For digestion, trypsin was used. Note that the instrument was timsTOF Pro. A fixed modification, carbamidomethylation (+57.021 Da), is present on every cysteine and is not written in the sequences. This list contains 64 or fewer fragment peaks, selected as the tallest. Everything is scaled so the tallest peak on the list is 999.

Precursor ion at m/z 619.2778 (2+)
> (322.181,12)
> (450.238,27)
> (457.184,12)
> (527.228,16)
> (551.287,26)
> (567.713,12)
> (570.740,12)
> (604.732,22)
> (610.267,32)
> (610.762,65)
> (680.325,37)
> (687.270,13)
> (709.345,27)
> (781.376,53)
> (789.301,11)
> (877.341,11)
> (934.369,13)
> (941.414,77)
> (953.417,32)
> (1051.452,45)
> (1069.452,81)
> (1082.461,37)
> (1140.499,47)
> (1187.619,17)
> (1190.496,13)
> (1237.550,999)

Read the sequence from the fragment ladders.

Since the precursor at m/z 619.2778 has charge 2+, its neutral mass is 1236.541 Da.

y ladder, starting at 19.018 for water plus a proton, read from the C-terminus:
y2 322.181: +303.163 = a gap consistent with F + R
y3 450.238: +128.057 = Q
y4 551.287: +101.049 = T
y5 680.325: +129.038 = E
y6 781.376: +101.051 = T
y7 941.414: +160.038 = C(+57.02)
y9 1140.499: +199.085 = a gap consistent with A + Q
Interval from the last y ion to the full peptide (MH+): 97.05 = P

b ladder from the N-terminus, baseline proton = 1.007:
b(n) 457.184: +456.177 = an unread stretch
b(n) 687.270: +230.086 = a gap consistent with E + T

Partial sequence: P[gap 199.085]CTETQ[gap 303.163].

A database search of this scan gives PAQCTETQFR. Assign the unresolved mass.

AQ weighs 199.096, for the gap of 199.085.
FR weighs 303.170, for the gap of 303.163.
Whole peptide: calculated 1236.556 Da, measured 1236.541.

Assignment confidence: almost certain
Marked peaks: y_2 322.181; y_3 450.238; b_4 457.184; y_4 551.287; precursor-H2O²⁺ 610.267; precursor-NH3²⁺ 610.762; y_5 680.325; b_6 687.270; y_6 781.376; y_7 941.414; y_8-H2O 1051.452; y_8 1069.452; y_9 1140.499; precursor 1237.550